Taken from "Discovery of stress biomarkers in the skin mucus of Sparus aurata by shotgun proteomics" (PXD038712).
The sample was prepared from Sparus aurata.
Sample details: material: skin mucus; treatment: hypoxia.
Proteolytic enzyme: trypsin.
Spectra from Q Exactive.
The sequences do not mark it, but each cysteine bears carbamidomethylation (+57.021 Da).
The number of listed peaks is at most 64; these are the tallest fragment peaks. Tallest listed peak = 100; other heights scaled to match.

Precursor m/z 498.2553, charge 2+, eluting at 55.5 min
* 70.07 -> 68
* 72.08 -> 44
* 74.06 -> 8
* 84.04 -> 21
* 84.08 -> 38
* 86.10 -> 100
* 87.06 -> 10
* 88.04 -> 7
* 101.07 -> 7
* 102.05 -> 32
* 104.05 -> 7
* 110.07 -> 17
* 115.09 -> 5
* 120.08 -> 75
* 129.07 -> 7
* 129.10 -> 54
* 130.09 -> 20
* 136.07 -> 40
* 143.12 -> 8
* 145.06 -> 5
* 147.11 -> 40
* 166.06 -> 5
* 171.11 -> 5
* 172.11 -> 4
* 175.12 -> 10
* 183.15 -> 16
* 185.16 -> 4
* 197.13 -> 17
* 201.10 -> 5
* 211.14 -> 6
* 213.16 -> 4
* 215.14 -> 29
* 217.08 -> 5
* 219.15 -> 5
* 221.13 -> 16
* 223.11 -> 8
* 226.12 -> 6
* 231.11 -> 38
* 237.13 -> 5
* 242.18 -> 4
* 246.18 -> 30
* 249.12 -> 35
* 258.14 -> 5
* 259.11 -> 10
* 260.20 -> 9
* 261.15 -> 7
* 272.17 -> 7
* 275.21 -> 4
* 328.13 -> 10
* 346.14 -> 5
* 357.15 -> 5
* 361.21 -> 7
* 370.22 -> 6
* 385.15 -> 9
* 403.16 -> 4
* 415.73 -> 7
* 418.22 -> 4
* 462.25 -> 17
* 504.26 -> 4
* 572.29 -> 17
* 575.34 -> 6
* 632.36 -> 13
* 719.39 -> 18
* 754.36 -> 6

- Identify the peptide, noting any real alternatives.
  EFSGLTDVK [almost certain]

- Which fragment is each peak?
  72.08 -> imm V, 74.06 -> imm T, 84.04 -> imm E-H2O, 84.08 -> imm K-NH3, 86.10 -> imm L/I, 88.04 -> imm D, 102.05 -> a1, 120.08 -> imm F, 129.10 -> y1-H2O, 130.09 -> y1-NH3, 143.12 -> int. GL-CO, 145.06 -> int. SG, 147.11 -> y1, 171.11 -> int. GL, 197.13 -> int. LT-H2O, 215.14 -> int. LT, 217.08 -> int. TD, 246.18 -> y2, 249.12 -> a2, 258.14 -> int. SGL, 259.11 -> b2-H2O, 346.14 -> b3-H2O, 361.21 -> y3, 403.16 -> b4-H2O, 462.25 -> y4, 575.34 -> y5, 632.36 -> y6, 719.39 -> y7

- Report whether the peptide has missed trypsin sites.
  Count: 0.